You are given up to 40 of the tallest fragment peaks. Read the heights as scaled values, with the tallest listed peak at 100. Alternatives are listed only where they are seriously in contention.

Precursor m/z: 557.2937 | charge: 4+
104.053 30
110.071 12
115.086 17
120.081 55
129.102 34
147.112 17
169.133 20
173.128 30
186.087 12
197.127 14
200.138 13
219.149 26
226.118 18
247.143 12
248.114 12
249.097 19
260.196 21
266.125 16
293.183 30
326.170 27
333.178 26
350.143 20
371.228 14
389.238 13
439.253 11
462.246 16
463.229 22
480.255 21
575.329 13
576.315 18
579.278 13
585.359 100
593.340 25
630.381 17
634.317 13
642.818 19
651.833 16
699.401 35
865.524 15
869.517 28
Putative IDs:
1) QHTILMSDKTFPQNPVELK (99%)
Precursor mass error: -2.6 ppm
Intensity explained: 75%
Organism: Homo sapiens
Stretches of unproven order: Q1-H2, T3-I4, M6-F11, P12-Q13, P15-V16
Ion assignments:
104.053 30 Imm-M
110.071 12 Imm-H
115.086 17 ?
120.081 55 Imm-F
129.102 34 y1-H2O
147.112 17 y1
169.133 20 PV-CO internal
173.128 30 ?
186.087 12 ?
197.127 14 PV internal
200.138 13 ?
219.149 26 ?
226.118 18 PQ internal
247.143 12 ?
248.114 12 b2-H2O
249.097 19 b2-NH3
260.196 21 y2
266.125 16 b2
293.183 30 y5^2+
326.170 27 PVE internal
333.178 26 ?
350.143 20 b3-NH3
371.228 14 y3-H2O
389.238 13 y3
439.253 11 PVEL internal
462.246 16 b4-H2O
463.229 22 b4-NH3
480.255 21 b4
575.329 13 b5-H2O
576.315 18 b5-NH3
579.278 13 ?
585.359 100 y5
593.340 25 b5
630.381 17 ?
634.317 13 ?
642.818 19 b11-H2O^2+
651.833 16 b11^2+
699.401 35 y6
865.524 15 ?
869.517 28 ?

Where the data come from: The specimen is from Homo sapiens. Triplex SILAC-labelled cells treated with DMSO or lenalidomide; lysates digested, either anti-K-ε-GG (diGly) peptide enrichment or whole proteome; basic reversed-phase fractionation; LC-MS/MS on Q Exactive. Experimental condition: extract: whole proteome; method: triplex SILAC (light/medium/heavy), basic reversed-phase fractionation, Q Exactive; silac mix: light lenalidomide 1 uM, medium lenalidomide 10 uM, heavy DMSO; fraction: 12. Digestion of the proteins employed trypsin. Fragmentation method: HCD.